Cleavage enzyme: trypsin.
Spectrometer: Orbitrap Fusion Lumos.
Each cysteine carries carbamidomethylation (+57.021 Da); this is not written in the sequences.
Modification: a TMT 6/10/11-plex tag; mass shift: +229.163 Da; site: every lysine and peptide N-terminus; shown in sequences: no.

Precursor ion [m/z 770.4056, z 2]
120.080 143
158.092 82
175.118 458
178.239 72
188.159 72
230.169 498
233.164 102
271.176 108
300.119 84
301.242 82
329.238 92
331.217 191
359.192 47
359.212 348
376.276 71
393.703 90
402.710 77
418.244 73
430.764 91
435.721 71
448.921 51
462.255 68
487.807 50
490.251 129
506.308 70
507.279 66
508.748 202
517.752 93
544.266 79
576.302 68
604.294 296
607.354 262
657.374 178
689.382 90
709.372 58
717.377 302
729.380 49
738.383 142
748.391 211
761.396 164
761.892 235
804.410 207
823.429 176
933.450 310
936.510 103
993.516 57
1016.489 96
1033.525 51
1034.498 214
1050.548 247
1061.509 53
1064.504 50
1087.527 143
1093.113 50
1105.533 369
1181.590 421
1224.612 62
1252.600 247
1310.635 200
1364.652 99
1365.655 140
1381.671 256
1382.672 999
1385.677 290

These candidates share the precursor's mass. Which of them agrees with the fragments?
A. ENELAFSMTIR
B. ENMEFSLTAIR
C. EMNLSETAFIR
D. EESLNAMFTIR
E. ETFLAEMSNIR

Which one? C, EMNLSETAFIR.

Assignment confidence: 0.99
Peak assignments:
immonium F 120.08
y1-NH3 158.09
y1 175.12
tag ion 230.17
y2-NH3 271.18
a1 331.22
b1 359.21
y3-NH3 418.24
a2 462.26
b2 490.25
y4 506.31
a3 576.30
b3 604.29
y5 607.35
a4 689.38
b4 717.38
parent-H2O^2 761.40
parent-NH3^2 761.89
b5 804.41
y7 823.43
b6 933.45
y8 936.51
b7-H2O 1016.49
y9-NH3 1033.53
b7 1034.50
y9 1050.55
b8-H2O 1087.53
b8 1105.53
y10 1181.59
a9 1224.61
b9 1252.60